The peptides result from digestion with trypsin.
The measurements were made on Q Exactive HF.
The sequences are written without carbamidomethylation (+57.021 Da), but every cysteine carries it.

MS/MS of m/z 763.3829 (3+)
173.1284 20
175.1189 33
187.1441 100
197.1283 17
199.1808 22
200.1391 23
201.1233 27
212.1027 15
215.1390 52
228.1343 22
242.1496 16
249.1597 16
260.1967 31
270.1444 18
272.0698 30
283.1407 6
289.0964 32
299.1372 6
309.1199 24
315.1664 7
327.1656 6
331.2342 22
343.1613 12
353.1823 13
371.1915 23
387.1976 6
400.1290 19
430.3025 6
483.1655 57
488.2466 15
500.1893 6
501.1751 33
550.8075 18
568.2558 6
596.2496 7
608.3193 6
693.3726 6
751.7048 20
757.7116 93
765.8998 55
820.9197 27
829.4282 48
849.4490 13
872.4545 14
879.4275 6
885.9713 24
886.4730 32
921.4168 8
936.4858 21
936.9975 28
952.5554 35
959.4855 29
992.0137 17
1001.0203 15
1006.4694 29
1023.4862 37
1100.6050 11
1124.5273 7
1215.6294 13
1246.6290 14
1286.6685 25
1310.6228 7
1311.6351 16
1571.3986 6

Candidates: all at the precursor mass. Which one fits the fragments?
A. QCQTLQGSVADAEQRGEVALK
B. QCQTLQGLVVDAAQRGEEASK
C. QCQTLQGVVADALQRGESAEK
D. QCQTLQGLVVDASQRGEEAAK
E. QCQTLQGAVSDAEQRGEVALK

A.

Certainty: confident, 99%
Peak labels: 260.1967: y2; 272.0698: b2-NH3; 289.0964: b2; 315.1664: GSVA internal; 331.2342: y3; 400.1290: b3-NH3; 430.3025: y4; 500.1893: b4-H2O; 501.1751: b4-NH3; 550.8075: y10²⁺; 608.3193: y11²⁺; 693.3726: y13²⁺; 757.7116: precursor-NH3³⁺; 820.9197: y16-NH3²⁺; 829.4282: y16²⁺; 885.9713: y17²⁺; 886.4730: y17²⁺ 13C; 936.4858: y18²⁺; 992.0137: y19-NH3²⁺; 1006.4694: b19-NH3²⁺; 1100.6050: y10; 1215.6294: y11; 1286.6685: y12